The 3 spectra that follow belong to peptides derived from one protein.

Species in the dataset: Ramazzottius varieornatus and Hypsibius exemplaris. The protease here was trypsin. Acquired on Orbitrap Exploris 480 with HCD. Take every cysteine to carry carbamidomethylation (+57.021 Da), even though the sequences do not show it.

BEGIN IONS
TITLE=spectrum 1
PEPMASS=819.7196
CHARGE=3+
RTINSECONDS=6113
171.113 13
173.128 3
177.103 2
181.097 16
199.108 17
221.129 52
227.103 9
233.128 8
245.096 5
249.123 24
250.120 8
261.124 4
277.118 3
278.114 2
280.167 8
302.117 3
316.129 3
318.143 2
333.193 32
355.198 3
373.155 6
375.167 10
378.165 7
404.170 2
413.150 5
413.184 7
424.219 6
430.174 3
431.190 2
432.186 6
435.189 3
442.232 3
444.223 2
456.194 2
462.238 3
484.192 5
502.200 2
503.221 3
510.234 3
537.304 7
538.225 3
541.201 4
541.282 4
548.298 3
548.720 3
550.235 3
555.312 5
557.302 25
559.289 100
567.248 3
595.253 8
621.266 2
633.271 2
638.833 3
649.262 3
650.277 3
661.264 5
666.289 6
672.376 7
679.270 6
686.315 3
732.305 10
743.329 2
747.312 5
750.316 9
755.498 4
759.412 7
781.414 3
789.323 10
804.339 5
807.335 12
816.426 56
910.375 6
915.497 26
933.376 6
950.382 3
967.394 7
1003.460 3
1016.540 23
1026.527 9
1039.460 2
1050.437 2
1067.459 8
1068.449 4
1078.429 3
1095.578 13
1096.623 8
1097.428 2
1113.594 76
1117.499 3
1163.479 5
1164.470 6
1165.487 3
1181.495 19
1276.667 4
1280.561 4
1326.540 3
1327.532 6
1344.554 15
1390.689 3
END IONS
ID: TFEGPM[+15.9949]AGPYNYPTVGSIPEWK (99%)
Interpreted peaks:
| m/z | ion |
|---|---|
| 559.289 | y4 |
| 1113.594 | y10 |
| 816.426 | y7 |
| 221.129 | a2 |
| 333.193 | y2 |
| 915.497 | y8 |
| 557.302 | y10++ |
| 249.123 | b2 |
| 1016.540 | y9 |
| 1181.495 | b11 |
| 199.108 | internal-PT |
| 181.097 | internal-PT-H2O |
| 1344.554 | b12 |
| 1095.578 | y10-H2O |
| 171.113 | internal-PT-CO |
| 807.335 | b8 |
| 732.305 | b7-H2O |
| 789.323 | b8-H2O |
| 375.167 | internal-PYN |
| 227.103 | internal-PE |
| 750.316 | b7 |
| 1067.459 | b10 |
| 233.128 | internal-PY-CO |
| 250.120 | internal-YN-CO |
| 759.412 | y6 |
| 672.376 | y5 |
| 378.165 | b3 |
| 413.184 | internal-PEW |
| 1327.532 | b12-NH3 |
| 1164.470 | b11-NH3 |
| 679.270 | b6 |
| 432.186 | internal-GPYN |
| 373.155 | internal-GPM[+15.9949]A |
| 661.264 | b6-H2O |
| 1163.479 | b11-H2O |
| 245.096 | internal-PM[+15.9949] |
| 555.312 | internal-PTVGSI |
| 1280.561 | b12-CH4SO |
| 1276.667 | y11 |
| 541.282 | y4-H2O |
| 261.124 | internal-PY |
| 435.189 | b4 |
| 638.833 | y11++ |
| 686.315 | b7-CH4SO |
| 355.198 | internal-PTVG |
| 1390.689 | y12 |
| 277.118 | internal-FE |
| 316.129 | internal-EW |
| 1117.499 | b11-CH4SO |
| 302.117 | internal-GPM[+15.9949] |
| 462.238 | y3 |
| 548.298 | y10-H2O++ |
| 1326.540 | b12-H2O |
| 1003.460 | y18-NH3++ |
| 442.232 | internal-PTVGS |
| 633.271 | internal-PM[+15.9949]AGPY |
| 1039.460 | a10 |
| 431.190 | internal-FEGP |
| 444.223 | y3-H2O |
| 318.143 | internal-GPY |
| 278.114 | internal-YN |

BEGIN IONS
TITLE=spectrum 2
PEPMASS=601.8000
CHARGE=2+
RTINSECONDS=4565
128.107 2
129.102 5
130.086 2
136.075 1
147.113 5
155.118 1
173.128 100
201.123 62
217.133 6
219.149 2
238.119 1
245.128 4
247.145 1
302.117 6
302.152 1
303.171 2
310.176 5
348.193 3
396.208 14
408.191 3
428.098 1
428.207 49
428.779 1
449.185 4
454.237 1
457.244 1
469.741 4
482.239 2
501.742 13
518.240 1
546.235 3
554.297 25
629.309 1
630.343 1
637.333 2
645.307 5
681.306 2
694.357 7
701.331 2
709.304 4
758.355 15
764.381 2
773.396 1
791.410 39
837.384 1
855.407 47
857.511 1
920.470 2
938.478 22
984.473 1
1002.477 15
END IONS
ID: TVFPGM[+15.9949]PFYK (99%)
Interpreted peaks:
| m/z | ion |
|---|---|
| 173.128 | a2 |
| 201.123 | b2 |
| 428.207 | y7++ |
| 855.407 | y7 |
| 791.410 | y7-CH4SO |
| 554.297 | y4 |
| 938.478 | y8-CH4SO |
| 1002.477 | y8 |
| 758.355 | y6 |
| 396.208 | y7-CH4SO++ |
| 501.742 | y8++ |
| 694.357 | y6-CH4SO |
| 217.133 | internal-FP-CO |
| 302.117 | internal-PGM[+15.9949] |
| 129.102 | y1-H2O |
| 147.113 | y1 |
| 310.176 | y2 |
| 245.128 | internal-FP |
| 469.741 | y8-CH4SO++ |
| 449.185 | internal-FPGM[+15.9949] |
| 709.304 | internal-PGM[+15.9949]PFY |
| 546.235 | internal-PGM[+15.9949]PF |
| 348.193 | b3 |
| 408.191 | internal-PFY |
| 130.086 | y1-NH3 |
| 701.331 | y5 |
| 219.149 | internal-VF-CO |
| 637.333 | y5-CH4SO |
| 247.145 | internal-VF |
| 136.075 | imm Y |
| 457.244 | y3 |
| 302.152 | internal-FPG |

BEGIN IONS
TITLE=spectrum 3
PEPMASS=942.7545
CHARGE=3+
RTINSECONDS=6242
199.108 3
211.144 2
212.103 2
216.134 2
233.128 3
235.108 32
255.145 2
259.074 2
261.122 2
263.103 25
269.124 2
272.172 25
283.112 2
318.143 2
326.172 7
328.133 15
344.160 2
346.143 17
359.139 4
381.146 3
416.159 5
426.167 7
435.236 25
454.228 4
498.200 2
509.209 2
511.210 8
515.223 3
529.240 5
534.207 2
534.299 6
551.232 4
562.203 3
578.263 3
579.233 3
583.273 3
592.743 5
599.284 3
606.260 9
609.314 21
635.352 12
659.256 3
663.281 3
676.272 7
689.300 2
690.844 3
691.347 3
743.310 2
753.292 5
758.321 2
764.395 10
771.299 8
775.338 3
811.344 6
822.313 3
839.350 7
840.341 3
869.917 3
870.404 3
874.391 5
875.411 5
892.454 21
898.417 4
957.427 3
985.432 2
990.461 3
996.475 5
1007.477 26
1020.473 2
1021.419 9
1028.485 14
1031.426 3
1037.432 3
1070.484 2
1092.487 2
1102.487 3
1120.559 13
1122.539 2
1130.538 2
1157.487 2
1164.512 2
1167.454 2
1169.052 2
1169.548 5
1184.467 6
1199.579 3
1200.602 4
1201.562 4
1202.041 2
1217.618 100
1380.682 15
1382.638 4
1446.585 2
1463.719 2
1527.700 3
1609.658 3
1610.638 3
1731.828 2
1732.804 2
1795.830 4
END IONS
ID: DFYPTM[+15.9949]PYGPNM[+15.9949]YPLDQETVYPR (99%)
Interpreted peaks:
| m/z | ion |
|---|---|
| 1217.618 | y10 |
| 235.108 | a2 |
| 1007.477 | y8 |
| 435.236 | y3 |
| 263.103 | b2 |
| 272.172 | y2 |
| 892.454 | y7 |
| 609.314 | y10++ |
| 346.143 | internal-PTM[+15.9949] |
| 1380.682 | y11 |
| 328.133 | internal-PTM[+15.9949]-H2O |
| 1028.485 | y17++ |
| 1120.559 | y9 |
| 635.352 | y5 |
| 764.395 | y6 |
| 606.260 | b5-H2O |
| 771.299 | b6 |
| 426.167 | b3 |
| 326.172 | internal-PLD |
| 534.299 | y4 |
| 416.159 | internal-GPNM[+15.9949] |
| 753.292 | b6-H2O |
| 529.240 | internal-PYGPN |
| 996.475 | y17-CH4SO++ |
| 1200.602 | y10-NH3 |
| 898.417 | y15++ |
| 359.139 | internal-PNM[+15.9949] |
| 1795.830 | y15 |
| 454.228 | internal-PLDQ |
| 691.347 | y11++ isotope |
| 1031.426 | b8 |
| 690.844 | y11++ |
| 583.273 | internal-PLDQE |
| 663.281 | internal-PTM[+15.9949]PYG |
| 233.128 | internal-YP-CO |
| 990.461 | y8-NH3 |
| 1527.700 | y12 |
| 869.917 | y14++ |
| 1609.658 | b13 |
| 199.108 | internal-PT |
| 255.145 | y2-NH3 |
| 1446.585 | b12 |
| 211.144 | internal-PL |
| 743.310 | a6 |
| 212.103 | internal-PN |
| 261.122 | internal-YP |
| 318.143 | internal-PYG |
| 1731.828 | y15-CH4SO |
| 269.124 | internal-GPN |
| 509.209 | internal-YPTM[+15.9949] |
| 1463.719 | y12-CH4SO |

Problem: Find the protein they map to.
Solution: Uncharacterized protein (RvY_14811-1, A0A1D1VWA5, Ramazzottius varieornatus).

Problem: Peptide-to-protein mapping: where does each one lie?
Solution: TFEGPMAGPYNYPTVGSIPEWK (35-56), TVFPGMPFYK (195-204), DFYPTMPYGPNMYPLDQETVYPR (280-302).

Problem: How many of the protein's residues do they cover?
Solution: The covered part amounts to 55 of 351 residues (16%).